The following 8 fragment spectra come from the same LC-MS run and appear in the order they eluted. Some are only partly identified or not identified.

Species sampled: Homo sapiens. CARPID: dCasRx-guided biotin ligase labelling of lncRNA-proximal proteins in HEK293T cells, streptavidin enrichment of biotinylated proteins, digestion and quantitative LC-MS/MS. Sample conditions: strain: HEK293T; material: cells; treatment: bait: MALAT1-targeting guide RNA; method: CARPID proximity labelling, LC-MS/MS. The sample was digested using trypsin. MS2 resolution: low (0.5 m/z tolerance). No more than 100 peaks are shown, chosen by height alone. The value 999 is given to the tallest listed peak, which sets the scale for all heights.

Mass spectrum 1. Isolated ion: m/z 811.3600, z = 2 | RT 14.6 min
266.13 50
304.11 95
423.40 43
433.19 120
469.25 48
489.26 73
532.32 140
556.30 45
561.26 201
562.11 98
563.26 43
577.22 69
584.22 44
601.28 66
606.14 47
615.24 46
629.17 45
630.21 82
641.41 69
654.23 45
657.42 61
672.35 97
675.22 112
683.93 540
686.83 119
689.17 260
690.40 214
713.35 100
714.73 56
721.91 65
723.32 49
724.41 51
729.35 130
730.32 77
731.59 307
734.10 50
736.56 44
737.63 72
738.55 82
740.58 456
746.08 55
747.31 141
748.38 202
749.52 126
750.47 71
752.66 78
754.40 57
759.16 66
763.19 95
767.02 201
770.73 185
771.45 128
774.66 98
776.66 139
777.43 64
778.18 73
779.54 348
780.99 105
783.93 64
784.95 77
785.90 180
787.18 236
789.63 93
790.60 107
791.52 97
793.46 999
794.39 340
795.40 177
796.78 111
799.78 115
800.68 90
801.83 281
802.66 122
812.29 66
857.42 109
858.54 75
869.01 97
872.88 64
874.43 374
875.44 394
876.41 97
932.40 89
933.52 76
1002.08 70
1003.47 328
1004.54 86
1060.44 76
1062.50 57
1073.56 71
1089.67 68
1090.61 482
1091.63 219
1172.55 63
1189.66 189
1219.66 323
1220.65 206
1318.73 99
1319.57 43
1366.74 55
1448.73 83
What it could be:
#1 AALM[Oxidation]ESQGQQQ[Deamidated]EER: toss-up
#2 AALM[Oxidation]ESQGQQ[Deamidated]QEER: long shot
#3 AALM[Oxidation]ESQGQ[Deamidated]QQEER: long shot
Species: Homo sapiens
Precursor neutral mass: 1620.705 Da
Peaks accounted for (first sequence): 304.11 -> y2, 433.19 -> y3, 532.32 -> b5, 601.28 -> b6-H2O, 672.35 -> y5-H2O, 683.93 -> y11^2, 729.35 -> b7-H2O, 731.59 -> y12-H2O^2, 740.58 -> y12^2, 747.31 -> b7, 857.42 -> y7-H2O, 875.44 -> y7, 876.41 -> y7 iso1, 932.40 -> b9, 1003.47 -> y8, 1004.54 -> y8 iso1, 1060.44 -> b10, 1073.56 -> y9-NH3, 1090.61 -> y9, 1091.63 -> y9 iso1, 1172.55 -> b11-NH3, 1189.66 -> b11, 1219.66 -> y10, 1220.65 -> y10 iso1, 1318.73 -> b12, 1319.57 -> b12 iso1, 1366.74 -> y11

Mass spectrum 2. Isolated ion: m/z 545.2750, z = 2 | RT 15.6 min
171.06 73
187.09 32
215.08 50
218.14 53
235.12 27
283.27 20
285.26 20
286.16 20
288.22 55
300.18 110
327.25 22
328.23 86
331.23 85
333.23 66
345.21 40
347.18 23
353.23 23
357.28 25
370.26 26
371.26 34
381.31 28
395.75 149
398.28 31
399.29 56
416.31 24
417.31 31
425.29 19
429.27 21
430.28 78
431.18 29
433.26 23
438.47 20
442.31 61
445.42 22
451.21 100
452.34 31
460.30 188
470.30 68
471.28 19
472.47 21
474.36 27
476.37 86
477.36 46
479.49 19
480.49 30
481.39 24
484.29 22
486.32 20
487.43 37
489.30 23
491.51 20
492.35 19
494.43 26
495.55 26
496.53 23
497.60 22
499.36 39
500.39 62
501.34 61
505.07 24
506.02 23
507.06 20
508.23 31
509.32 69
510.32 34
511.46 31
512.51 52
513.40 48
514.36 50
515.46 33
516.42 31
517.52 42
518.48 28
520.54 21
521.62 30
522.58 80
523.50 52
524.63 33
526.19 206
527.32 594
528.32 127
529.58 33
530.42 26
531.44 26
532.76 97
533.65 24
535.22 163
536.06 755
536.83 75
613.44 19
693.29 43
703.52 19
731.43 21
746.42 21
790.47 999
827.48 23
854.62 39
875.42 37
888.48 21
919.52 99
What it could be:
#1 GLEPSQ[Deamidated]STAAK: near certain
Theoretical neutral mass: 1088.5350 Da
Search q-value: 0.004
Species: Homo sapiens
Precursor neutral mass: 1088.535 Da
Peaks accounted for: 171.06 -> b2, 218.14 -> y2, 300.18 -> b3, 395.75 -> y8^2, 451.21 -> y9-H2O^2, 460.30 -> y9^2 or y5-NH3, 484.29 -> b5, 536.06 -> precursor-H2O^2, 693.29 -> y7, 790.47 -> y8, 919.52 -> y9

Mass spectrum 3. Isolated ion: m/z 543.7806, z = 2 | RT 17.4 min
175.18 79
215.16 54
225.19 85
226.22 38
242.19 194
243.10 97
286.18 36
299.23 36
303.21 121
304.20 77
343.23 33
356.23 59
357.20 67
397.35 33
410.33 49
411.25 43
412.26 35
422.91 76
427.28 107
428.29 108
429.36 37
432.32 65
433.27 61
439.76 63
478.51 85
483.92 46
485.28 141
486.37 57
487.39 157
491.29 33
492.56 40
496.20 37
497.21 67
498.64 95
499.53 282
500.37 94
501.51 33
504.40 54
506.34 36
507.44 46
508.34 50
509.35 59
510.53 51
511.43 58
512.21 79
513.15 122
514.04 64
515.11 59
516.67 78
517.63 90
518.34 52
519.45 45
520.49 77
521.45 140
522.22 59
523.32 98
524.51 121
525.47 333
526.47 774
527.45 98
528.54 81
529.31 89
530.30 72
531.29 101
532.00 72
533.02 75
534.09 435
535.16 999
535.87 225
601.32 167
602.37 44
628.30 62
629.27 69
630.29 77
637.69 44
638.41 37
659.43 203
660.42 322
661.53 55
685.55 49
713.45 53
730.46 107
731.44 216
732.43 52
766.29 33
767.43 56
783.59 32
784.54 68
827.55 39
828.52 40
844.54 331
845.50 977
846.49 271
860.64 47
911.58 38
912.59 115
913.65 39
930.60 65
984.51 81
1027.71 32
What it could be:
#1 LQNALN[Deamidated]EQR: toss-up
#2 LQN[Deamidated]ALNEQR: long shot
#3 LQNALNEQ[Deamidated]R: long shot
Species: Homo sapiens
Precursor neutral mass: 1085.547 Da
Peaks accounted for (first sequence): 175.18 -> y1, 225.19 -> b2-NH3, 242.19 -> b2, 286.18 -> y2-NH3, 303.21 -> y2, 356.23 -> b3, 410.33 -> b4-NH3, 427.28 -> b4, 432.32 -> y3, 487.39 -> y8^2, 523.32 -> b5-NH3, 529.31 -> y4-H2O, 535.16 -> precursor-H2O^2, 638.41 -> b6-NH3, 660.42 -> y5, 661.53 -> y5 iso1, 713.45 -> y6-H2O, 731.44 -> y6, 732.43 -> y6 iso1, 767.43 -> b7-NH3, 784.54 -> b7, 827.55 -> y7-H2O, 845.50 -> y7, 846.49 -> y7 iso1, 912.59 -> b8, 913.65 -> b8 iso1

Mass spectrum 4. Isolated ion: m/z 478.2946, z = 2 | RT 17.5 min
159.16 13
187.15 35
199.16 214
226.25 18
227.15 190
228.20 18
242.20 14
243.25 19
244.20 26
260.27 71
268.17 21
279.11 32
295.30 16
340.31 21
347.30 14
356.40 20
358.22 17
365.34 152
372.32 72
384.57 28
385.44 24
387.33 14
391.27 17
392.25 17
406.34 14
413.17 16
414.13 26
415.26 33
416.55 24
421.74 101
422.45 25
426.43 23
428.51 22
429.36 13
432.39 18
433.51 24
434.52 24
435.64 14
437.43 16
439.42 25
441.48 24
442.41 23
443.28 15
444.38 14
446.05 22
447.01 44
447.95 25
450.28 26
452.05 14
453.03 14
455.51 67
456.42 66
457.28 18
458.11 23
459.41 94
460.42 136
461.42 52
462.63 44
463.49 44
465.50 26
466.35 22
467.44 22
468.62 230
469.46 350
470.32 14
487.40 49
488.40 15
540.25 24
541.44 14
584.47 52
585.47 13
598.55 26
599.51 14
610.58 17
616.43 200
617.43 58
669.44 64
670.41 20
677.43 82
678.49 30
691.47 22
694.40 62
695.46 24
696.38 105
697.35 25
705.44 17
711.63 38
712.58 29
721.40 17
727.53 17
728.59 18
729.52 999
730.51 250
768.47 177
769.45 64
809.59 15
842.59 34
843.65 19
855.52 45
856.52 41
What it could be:
#1 IIIEN[Deamidated]KPK: near certain
Theoretical neutral mass: 954.5750 Da
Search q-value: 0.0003
Species: Homo sapiens
Precursor neutral mass: 954.575 Da
Peaks accounted for: 199.16 -> a2, 227.15 -> b2 or y2-NH3, 340.31 -> b3, 365.34 -> y6^2, 372.32 -> y3, 421.74 -> y7^2, 469.46 -> precursor-H2O^2, 487.40 -> y4, 488.40 -> y4 iso1, 584.47 -> b5, 585.47 -> b5 iso1, 616.43 -> y5, 617.43 -> y5 iso1, 729.52 -> y6, 730.51 -> y6 iso1, 842.59 -> y7, 843.65 -> y7 iso1

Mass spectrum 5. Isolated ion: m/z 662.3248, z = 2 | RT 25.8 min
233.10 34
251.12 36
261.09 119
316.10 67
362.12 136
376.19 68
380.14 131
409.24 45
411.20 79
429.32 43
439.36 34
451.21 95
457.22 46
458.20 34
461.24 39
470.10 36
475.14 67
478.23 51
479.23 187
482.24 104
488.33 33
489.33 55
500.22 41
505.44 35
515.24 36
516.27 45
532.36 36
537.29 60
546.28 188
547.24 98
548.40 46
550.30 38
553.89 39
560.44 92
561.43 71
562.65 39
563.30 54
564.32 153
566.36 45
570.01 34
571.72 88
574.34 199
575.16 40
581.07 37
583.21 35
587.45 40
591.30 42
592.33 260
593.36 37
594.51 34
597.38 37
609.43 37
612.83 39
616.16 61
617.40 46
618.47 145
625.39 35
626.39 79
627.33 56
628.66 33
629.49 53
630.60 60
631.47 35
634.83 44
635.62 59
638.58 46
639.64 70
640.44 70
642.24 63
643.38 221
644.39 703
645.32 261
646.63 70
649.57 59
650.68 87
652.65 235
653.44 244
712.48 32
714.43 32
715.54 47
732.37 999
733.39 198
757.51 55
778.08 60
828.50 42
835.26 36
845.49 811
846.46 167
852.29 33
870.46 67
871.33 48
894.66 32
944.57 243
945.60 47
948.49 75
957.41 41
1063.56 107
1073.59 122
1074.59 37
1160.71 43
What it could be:
#1 YSQ[Deamidated]VLAN[Deamidated]GLDNK: near certain
Theoretical neutral mass: 1322.6354 Da
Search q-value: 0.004
Species: Homo sapiens
Precursor neutral mass: 1322.635 Da
Peaks accounted for: 233.10 -> b2-H2O, 251.12 -> b2, 261.09 -> y2, 362.12 -> b3-H2O, 376.19 -> y3, 380.14 -> b3, 451.21 -> a4, 461.24 -> b4-H2O, 479.23 -> b4, 489.33 -> y4, 546.28 -> y5, 564.32 -> a5, 574.34 -> b5-H2O, 575.16 -> b5-H2O iso1, 592.33 -> b5, 593.36 -> b5 iso1, 643.38 -> y6-H2O, 644.39 -> y6-NH3, 653.44 -> precursor-H2O^2, 714.43 -> y7-H2O, 732.37 -> y7, 733.39 -> y7 iso1, 845.49 -> y8, 846.46 -> y8 iso1, 944.57 -> y9, 945.60 -> y9 iso1, 948.49 -> b9, 1063.56 -> b10, 1073.59 -> y10, 1074.59 -> y10 iso1

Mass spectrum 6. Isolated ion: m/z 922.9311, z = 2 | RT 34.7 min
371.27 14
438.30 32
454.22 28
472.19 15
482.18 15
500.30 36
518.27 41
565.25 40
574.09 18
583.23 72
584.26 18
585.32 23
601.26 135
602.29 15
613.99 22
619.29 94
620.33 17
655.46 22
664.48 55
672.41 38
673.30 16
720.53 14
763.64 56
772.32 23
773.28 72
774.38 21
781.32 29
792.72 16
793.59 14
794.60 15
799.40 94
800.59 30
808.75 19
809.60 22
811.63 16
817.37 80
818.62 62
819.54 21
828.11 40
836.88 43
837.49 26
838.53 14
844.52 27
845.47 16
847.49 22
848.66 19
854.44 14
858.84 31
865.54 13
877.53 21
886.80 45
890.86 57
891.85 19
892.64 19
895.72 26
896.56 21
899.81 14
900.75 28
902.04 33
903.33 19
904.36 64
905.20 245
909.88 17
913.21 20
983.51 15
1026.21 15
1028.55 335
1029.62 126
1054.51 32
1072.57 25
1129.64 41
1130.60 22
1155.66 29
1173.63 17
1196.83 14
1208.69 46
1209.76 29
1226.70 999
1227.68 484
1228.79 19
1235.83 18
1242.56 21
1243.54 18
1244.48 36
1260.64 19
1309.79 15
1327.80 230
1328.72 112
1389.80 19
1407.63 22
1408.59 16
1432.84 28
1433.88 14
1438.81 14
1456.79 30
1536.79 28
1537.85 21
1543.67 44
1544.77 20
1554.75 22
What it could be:
#1 TAESQ[Deamidated]TPTPSATSFFSGK: near certain
Theoretical neutral mass: 1843.8476 Da
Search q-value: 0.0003
Species: Homo sapiens
Precursor neutral mass: 1843.848 Da
Peaks accounted for: 438.30 -> y4, 500.30 -> b5-H2O, 518.27 -> b5, 585.32 -> y5, 601.26 -> b6-H2O, 613.99 -> y12^2, 619.29 -> b6, 620.33 -> b6 iso1, 664.48 -> y13^2, 672.41 -> y6, 673.30 -> y6 iso1, 773.28 -> y7, 774.38 -> y7 iso1, 799.40 -> b8-H2O, 800.59 -> b8-H2O iso1, 817.37 -> b8, 836.88 -> y16^2, 844.52 -> y8, 845.47 -> y8 iso1, 1028.55 -> y10, 1029.62 -> y10 iso1, 1054.51 -> b11-H2O, 1072.57 -> b11, 1129.64 -> y11, 1130.60 -> y11 iso1, 1155.66 -> b12-H2O, 1208.69 -> y12-H2O, 1209.76 -> y12-H2O iso1, 1226.70 -> y12, 1227.68 -> y12 iso1, 1242.56 -> b13-H2O, 1327.80 -> y13, 1328.72 -> y13 iso1, 1407.63 -> b14, 1408.59 -> b14 iso1, 1456.79 -> y14, 1536.79 -> b15-H2O, 1543.67 -> y15, 1544.77 -> y15 iso1, 1554.75 -> b15

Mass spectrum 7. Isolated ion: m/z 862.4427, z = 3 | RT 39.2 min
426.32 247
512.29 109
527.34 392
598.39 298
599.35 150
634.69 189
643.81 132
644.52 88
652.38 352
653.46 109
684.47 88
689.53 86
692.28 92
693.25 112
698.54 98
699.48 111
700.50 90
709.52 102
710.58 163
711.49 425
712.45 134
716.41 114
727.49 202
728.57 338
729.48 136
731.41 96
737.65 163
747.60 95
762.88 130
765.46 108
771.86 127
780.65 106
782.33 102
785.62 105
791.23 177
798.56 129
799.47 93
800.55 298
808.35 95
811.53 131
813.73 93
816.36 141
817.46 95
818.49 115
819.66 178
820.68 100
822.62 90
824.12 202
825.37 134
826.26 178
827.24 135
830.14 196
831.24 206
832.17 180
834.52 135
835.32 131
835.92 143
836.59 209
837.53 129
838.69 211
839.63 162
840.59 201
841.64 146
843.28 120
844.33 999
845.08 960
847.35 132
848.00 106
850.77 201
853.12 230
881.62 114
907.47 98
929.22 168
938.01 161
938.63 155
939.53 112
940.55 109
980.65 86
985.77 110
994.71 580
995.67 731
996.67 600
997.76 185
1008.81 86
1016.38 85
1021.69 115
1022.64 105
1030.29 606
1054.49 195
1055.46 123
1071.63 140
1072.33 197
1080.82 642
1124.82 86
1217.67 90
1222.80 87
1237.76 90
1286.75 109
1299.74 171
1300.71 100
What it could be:
#1 KQQAIELTQ[Deamidated]EEPYSDIIATPGPR: toss-up
#2 KQ[Deamidated]QAIELTQEEPYSDIIATPGPR: long shot
#3 KQQ[Deamidated]AIELTQEEPYSDIIATPGPR: long shot
Species: Homo sapiens
Precursor neutral mass: 2584.306 Da
Peaks accounted for (first sequence): 426.32 -> y4, 527.34 -> y5, 598.39 -> y6, 599.35 -> y6 iso1, 711.49 -> y7, 712.45 -> y7 iso1, 780.65 -> b13^2, 811.53 -> b7, 824.12 -> b14^2, 881.62 -> b15^2, 938.01 -> b16^2, 939.53 -> y9, 994.71 -> b17^2, 1030.29 -> b18^2, 1080.82 -> b19^2, 1286.75 -> y12, 1299.74 -> b11, 1300.71 -> b11 iso1

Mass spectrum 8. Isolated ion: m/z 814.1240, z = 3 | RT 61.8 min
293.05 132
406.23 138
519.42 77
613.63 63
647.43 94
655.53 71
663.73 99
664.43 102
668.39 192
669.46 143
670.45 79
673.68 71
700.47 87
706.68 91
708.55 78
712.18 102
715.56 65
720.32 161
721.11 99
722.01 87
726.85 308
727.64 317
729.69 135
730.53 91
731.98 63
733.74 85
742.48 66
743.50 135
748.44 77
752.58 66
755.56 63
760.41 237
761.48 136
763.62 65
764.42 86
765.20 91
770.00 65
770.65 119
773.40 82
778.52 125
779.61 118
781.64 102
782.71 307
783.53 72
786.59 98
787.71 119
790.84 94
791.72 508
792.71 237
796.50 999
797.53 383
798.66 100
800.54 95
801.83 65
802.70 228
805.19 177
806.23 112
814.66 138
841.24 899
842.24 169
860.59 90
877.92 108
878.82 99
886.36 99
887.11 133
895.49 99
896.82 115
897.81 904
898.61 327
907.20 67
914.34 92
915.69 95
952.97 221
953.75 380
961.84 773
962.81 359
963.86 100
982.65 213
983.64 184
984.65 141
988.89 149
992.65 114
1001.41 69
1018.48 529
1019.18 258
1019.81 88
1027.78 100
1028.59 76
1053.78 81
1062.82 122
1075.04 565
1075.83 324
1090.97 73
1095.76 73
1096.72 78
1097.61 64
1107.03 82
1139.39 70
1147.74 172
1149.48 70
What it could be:
#1 YQ[Deamidated]LLQLVEPFGVISNHLILN[Deamidated]K: toss-up
#2 YQ[Deamidated]LLQLVEPFGVISN[Deamidated]HLILNK: toss-up
Precursor neutral mass: 2439.350 Da
Peaks accounted for (first sequence): 293.05 -> b2, 406.23 -> b3, 519.42 -> b4, 647.43 -> b5, 726.85 -> y13^2, 760.41 -> b6, 761.48 -> b6 iso1, 791.72 -> y14^2, 841.24 -> y15^2, 897.81 -> y16^2, 961.84 -> y17^2, 1018.48 -> y18^2, 1075.04 -> y19^2, 1147.74 -> b20^2